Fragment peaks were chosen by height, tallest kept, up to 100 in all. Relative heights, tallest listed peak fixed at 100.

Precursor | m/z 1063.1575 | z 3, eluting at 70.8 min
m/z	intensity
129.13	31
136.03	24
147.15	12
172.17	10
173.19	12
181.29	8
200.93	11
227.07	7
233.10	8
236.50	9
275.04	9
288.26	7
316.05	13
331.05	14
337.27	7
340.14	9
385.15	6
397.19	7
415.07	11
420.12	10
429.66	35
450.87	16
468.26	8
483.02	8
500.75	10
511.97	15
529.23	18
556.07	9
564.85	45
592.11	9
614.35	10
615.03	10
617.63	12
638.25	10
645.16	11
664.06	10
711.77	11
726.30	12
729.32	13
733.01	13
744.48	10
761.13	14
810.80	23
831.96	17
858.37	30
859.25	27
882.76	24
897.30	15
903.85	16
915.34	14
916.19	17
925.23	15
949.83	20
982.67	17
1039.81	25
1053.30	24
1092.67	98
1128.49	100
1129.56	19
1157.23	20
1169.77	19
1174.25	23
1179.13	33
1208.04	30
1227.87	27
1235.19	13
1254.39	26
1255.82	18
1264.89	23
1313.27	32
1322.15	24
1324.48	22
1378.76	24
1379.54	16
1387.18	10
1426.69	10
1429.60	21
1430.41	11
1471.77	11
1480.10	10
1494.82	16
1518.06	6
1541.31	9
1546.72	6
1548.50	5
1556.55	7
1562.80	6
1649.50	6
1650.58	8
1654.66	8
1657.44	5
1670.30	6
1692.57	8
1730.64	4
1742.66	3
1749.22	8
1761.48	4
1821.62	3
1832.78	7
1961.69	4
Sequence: QAMTDLNTEPSQNEQIIWDDPTAREER
Estimated confidence: highly likely
Calculated monoisotopic mass: 3186.4524 Da; Precursor mass error: -0.5 ppm; Share of listed intensity explained: 22%; Cleavages seen: 6 of 26; Order not shown by the fragments: Q1-A2, T4-N7, P10-D20, P21-R27
Annotated peaks:
y7 858.37
y7^2+ 429.66
y18^2+ 1092.67
y19^2+ +E 1157.23
y20^2+ +T 1208.04
y24^2+ 1429.60
y25^2+ +M 1494.82
b3 +QAM 331.05
b5-H2O 529.23
a2 172.17
b4-NH3 or y3-H2O 415.07
b22-H2O^2+ or y21-H2O^2+ 1255.82
y21^2+ or b22^2+ 1264.89

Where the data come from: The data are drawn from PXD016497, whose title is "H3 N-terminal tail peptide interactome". Sample from Xenopus laevis. Recorded for this sample: material: egg extract; extract: biotinylated H3.3 N-terminal tail peptide pull-down, streptavidin beads. The proteins were cleaved with trypsin. Acquisition: HCD on Orbitrap Fusion. MS2 resolution: low (0.5 m/z tolerance).